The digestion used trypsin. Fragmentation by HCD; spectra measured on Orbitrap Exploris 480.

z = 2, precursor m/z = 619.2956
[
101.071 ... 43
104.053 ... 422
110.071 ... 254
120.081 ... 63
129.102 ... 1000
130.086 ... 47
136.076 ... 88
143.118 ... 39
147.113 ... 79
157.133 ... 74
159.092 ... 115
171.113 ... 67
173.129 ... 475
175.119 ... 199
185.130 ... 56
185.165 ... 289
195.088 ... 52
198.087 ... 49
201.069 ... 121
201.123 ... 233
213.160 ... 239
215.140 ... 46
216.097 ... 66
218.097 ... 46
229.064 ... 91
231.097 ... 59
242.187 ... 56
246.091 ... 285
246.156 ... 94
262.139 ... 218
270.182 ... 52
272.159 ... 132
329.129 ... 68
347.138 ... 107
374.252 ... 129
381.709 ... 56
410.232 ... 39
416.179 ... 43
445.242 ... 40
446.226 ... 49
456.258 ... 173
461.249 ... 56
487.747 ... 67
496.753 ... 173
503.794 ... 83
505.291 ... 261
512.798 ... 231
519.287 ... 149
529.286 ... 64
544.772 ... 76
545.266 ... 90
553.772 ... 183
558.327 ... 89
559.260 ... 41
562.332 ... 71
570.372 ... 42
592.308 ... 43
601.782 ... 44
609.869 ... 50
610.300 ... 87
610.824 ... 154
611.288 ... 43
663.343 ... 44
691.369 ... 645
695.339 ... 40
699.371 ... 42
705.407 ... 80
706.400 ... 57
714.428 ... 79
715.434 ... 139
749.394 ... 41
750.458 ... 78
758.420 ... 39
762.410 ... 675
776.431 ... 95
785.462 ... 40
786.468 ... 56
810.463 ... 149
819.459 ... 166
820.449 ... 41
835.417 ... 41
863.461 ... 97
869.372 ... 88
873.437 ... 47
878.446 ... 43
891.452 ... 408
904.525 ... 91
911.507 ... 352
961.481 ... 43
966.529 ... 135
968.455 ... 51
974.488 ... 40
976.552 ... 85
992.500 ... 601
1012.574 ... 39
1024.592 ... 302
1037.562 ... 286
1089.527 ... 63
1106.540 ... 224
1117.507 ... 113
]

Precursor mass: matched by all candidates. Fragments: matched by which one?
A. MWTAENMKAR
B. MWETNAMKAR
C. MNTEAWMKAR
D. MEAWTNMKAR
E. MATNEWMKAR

Best fit: C

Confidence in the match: 0.99
Labelled peaks: 104.053: Imm-M | 159.092: Imm-W | 175.119: y(1) | 218.097: a(2) | 229.064: b(2)-NH3 | 246.091: b(2) | 246.156: y(2) | 329.129: b(3)-H2O | 347.138: b(3) | 374.252: y(3) | 381.709: y(6)²⁺ | 416.179: internal-NTEA | 446.226: y(7)²⁺ | 487.747: y(8)-H2O²⁺ | 496.753: y(8)²⁺ | 505.291: y(4) | 544.772: y(9)-H2O²⁺ | 545.266: y(9)-NH3²⁺ | 553.772: y(9)²⁺ | 691.369: y(5) | 762.410: y(6) | 873.437: y(7)-H2O | 891.452: y(7) | 974.488: y(8)-H2O | 992.500: y(8) | 1089.527: y(9)-NH3 | 1106.540: y(9)
Apparently also in the isolation window: TVAFKASSALKD, charge 2, m/z 619.34; its peaks: 201.123: b(2) | 262.139: y(2) | 272.159: b(3) | 819.459: y(8) | 863.461: b(9) | 966.529: y(9) | 976.552: b(10) | 1037.562: y(10)